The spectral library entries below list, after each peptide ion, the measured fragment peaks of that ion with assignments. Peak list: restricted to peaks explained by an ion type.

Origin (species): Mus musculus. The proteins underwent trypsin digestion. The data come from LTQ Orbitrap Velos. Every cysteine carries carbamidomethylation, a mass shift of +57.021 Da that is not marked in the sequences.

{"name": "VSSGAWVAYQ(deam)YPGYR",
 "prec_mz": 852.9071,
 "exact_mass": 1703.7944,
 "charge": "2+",
 "peakList": {"136.07": [23.9, "Imm-Y"],"159.09": [66.7, "Imm-W"],"216.10": [11.4, "int(SGA)"],"303.13": [31.2, "int(SSGA)"],"318.14": [13.1, "int(YPG)"],"475.23": [66.1, "y4-17"],"492.25": [62.0, "y4"],"588.28": [14.6, "b6"],"638.29": [15.4, "y5-17"],"655.32": [56.2, "y5"],"784.37": [18.7, "y6"],"947.43": [41.6, "y7"],"1018.47": [100.0, "y8"],"1117.53": [57.1, "y9"],"1303.61": [31.3, "y10"]}}
Certainty: 0.99